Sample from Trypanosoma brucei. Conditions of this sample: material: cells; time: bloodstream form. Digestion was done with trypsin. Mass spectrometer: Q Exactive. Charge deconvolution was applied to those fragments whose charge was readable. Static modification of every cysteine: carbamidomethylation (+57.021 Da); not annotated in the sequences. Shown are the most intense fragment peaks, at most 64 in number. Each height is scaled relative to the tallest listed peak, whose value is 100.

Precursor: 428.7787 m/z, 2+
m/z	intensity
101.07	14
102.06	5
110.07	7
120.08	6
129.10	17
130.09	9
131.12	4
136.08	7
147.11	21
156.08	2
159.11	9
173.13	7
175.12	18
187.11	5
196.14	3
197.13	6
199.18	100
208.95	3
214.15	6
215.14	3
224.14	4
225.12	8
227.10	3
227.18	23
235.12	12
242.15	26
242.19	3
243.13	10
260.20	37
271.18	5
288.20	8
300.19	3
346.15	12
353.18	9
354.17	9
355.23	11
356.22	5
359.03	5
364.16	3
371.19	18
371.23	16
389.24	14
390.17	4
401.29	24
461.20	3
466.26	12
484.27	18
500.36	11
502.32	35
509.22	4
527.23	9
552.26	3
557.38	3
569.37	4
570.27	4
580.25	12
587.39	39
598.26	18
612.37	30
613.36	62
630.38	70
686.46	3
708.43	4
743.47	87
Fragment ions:
y1 +K	147.11
y2 +L	260.20
y3 +E	389.24
y4 +L	502.32
y5 +Q	630.38
y6 +L	743.47
b2 +IL	227.18
b3 +Q	355.23
y1-H2O	129.10
y1-NH3	130.09
y2-H2O	242.19
y3-H2O	371.23
y5-H2O	612.37
y5-NH3	613.36
a2	199.18
LQ-CO internal	214.15
LE-CO internal	215.14
LE-H2O internal	225.12
LQ internal	242.15
LE internal	243.13
QLE-H2O internal	353.18
LEL internal	356.22
QLE internal	371.19
LQLE internal	484.27
imm. Q	101.07
imm. E	102.06
What it could be:
#1 ILQLELK - 0.99
Precursor error: -0.1 ppm
Matched intensity: 69%
Cleavages seen: 6 of 6
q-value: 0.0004
Protein match: Flagellar attachment zone protein 1 conserved domain-containing protein (Tb09.160.1110, Q38FS6)
Protein positions: 146-152
Organism: Trypanosoma brucei